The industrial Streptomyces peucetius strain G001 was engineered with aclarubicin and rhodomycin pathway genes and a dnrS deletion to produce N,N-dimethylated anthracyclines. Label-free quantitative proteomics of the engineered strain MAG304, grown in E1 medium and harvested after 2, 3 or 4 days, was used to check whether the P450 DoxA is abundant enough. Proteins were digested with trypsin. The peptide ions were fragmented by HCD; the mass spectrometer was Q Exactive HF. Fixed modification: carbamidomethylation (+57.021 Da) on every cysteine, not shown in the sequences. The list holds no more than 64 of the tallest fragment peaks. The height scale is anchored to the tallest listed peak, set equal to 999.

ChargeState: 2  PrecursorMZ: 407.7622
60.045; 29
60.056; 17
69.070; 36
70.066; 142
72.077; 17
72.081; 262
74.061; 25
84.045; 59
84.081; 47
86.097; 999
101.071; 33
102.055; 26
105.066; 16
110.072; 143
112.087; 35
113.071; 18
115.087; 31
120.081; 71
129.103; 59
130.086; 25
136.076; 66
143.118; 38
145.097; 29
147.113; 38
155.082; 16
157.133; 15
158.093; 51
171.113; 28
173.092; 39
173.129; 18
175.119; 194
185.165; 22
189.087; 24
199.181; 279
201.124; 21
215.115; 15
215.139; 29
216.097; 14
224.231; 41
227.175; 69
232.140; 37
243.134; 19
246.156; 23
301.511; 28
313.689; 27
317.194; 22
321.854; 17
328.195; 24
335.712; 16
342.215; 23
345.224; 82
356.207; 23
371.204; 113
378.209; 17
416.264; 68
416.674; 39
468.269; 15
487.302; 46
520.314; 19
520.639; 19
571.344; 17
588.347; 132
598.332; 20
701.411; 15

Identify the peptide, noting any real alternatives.
ILTAAGLR
P(correct): 95%

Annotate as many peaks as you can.
immonium T = 74.06 | immonium L/I = 86.10 | immonium R-NH3 = 112.09 | internal-GL-CO = 143.12 | internal-TA-CO = 145.10 | internal-TA-H2O = 155.08 | y1-NH3 = 158.09 | internal-GL = 171.11 | internal-TA = 173.09 | y1 = 175.12 | a2 = 199.18 | internal-LT = 215.14 | b2 = 227.18 | y3-NH3 = 328.20 | y7-H2O²⁺ = 342.22 | y3 = 345.22 | y4 = 416.26 | y5 = 487.30 | y6 = 588.35

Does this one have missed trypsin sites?
None present.

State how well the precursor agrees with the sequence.
The deviation from the calculated m/z of 407.7609 is +3.2 ppm.

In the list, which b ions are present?
b2.